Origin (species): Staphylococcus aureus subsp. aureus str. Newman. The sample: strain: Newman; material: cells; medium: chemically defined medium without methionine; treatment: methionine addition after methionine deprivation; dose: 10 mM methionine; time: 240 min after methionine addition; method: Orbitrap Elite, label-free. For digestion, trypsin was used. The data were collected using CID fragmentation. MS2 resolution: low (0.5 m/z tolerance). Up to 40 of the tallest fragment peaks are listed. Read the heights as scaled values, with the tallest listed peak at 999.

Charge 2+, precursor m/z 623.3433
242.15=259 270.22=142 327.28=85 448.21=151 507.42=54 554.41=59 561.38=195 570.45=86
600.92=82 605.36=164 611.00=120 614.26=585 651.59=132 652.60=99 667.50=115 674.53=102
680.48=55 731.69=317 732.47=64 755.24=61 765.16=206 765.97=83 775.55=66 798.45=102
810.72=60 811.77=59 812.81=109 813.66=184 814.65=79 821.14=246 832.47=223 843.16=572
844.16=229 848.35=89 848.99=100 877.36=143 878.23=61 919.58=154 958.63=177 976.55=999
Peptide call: (+57.02)-VIGSGTILDSAR
Posterior probability: 60%
Also possible: -
Observed mass: 1244.672 Da
Peak annotations: a2 = 242.15, b2 = 270.22, b3 = 327.28, y4 = 448.21, b6-H2O = 554.41, y5 = 561.38, parent-H2O 2+ = 614.26, b7-H2O = 667.50, y6 = 674.53, y7 = 775.55, b8 = 798.45, y8 = 832.47, y9 = 919.58, y10 = 976.55